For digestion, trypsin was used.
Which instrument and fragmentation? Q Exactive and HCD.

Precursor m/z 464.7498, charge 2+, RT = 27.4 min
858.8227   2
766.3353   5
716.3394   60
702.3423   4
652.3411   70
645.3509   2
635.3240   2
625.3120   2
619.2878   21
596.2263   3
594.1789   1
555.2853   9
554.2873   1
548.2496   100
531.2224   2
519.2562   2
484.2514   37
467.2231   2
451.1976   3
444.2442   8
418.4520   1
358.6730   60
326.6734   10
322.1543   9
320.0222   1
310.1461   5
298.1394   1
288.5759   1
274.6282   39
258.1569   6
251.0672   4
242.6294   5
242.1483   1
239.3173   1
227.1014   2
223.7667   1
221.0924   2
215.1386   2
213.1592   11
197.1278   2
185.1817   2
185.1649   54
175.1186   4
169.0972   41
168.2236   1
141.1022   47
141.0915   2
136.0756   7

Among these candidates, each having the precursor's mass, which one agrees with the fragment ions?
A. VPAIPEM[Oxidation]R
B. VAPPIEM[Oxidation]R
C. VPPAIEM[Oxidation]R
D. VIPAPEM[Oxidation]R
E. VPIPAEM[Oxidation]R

D fits best. Matched b and y ions per candidate: 6 for A, 3 for B, 5 for C, 10 for D and 6 for E.

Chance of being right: 99%
Fragment ions: 548.2496 [y4] | 652.3411 [y6-CH4SO] | 716.3394 [y6] | 358.6730 [y6 2+] | 185.1649 [a2] | 141.1022 [internal PA-CO] | 169.0972 [internal PA] | 274.6282 [y4 2+] | 484.2514 [y4-CH4SO] | 619.2878 [y5] | 213.1592 [b2] | 326.6734 [y6-CH4SO 2+] | 555.2853 [y5-CH4SO] | 322.1543 [y2] | 258.1569 [y2-CH4SO] | 242.6294 [y4-CH4SO 2+] | 310.1461 [y5 2+] | 175.1186 [y1] | 451.1976 [y3] | 531.2224 [y4-NH3] | 227.1014 [internal PE] | 298.1394 [internal APE]